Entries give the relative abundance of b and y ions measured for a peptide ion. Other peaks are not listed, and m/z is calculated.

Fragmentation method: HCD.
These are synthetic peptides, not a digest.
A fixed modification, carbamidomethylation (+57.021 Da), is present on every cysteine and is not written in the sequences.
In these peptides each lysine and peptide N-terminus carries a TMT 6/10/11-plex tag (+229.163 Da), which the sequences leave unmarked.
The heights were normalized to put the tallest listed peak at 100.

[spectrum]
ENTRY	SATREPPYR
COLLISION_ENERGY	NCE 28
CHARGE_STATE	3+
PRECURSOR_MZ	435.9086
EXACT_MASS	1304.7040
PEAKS
175.119|13 [y1]
266.648|3 [y4^2]
323.198|5 [b4^2]
387.719|9 [b5^2]
409.219|1 [y6^2]
435.235|13 [y3]
436.245|100 [b6^2]
484.772|2 [b7^2]
489.287|3 [b3]
532.288|14 [y4]
566.303|6 [b8^2]
661.330|2 [y5]

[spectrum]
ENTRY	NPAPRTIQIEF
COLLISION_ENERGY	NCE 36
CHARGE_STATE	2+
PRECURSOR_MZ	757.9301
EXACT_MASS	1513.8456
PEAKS
166.086|9 [y1]
295.129|2 [y2]
344.213|68 [b1]
383.232|7 [b5^2]
408.213|1 [y3]
433.756|5 [b6^2]
441.266|6 [b2]
490.298|3 [b7^2]
512.303|37 [b3]
554.327|38 [b8^2]
610.869|14 [b9^2]
675.391|34 [b10^2]
750.403|2 [y6]
866.505|2 [b6]
979.589|4 [b7]
1003.557|19 [y8]
1074.594|5 [y9]
1107.647|11 [b8]
1171.647|100 [y10]
1220.731|2 [b9]

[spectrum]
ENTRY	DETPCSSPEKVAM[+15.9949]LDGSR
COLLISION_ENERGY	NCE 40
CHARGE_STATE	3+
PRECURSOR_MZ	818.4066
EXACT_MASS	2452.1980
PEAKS
175.119|26 [y1]
262.151|2 [y2]
319.172|100 [y3]
345.197|24 [b1]
434.199|23 [y4]
474.240|35 [b2]
547.283|19 [y5]
575.287|41 [b3]
672.340|1 [b4]
724.392|2 [y11^2]
795.398|15 [b10^2]
832.371|7 [b5]
844.932|10 [b11^2]
880.451|10 [b12^2]
919.403|7 [b6]
990.490|1 [y16^2]
1006.435|9 [b7]
1096.534|2 [b16^2]
1232.530|6 [b9]

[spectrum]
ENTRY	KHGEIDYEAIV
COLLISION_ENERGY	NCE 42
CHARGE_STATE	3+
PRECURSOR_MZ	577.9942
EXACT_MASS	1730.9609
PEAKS
118.086|4 [y1]
231.170|4 [y2]
294.218|2 [b1^2]
362.747|5 [b2^2]
391.258|4 [b3^2]
455.779|27 [b4^2]
512.321|7 [b5^2]
569.835|100 [b6^2]
587.428|4 [b1]
651.366|14 [b7^2]
715.888|17 [b8^2]
751.406|2 [b9^2]
910.551|1 [b4]
1138.662|1 [b6]

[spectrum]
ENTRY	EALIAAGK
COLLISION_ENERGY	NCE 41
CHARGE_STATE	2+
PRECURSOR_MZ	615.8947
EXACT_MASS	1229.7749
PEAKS
359.213|59 [b1]
376.276|16 [y1]
430.250|87 [b2]
433.297|39 [y2]
504.334|38 [y3]
543.334|100 [b3]
575.371|66 [y4]
656.418|53 [b4]
688.456|30 [y5]
727.455|38 [b5]
798.492|15 [b6]
801.540|12 [y6]
855.514|4 [b7]
872.577|15 [y7]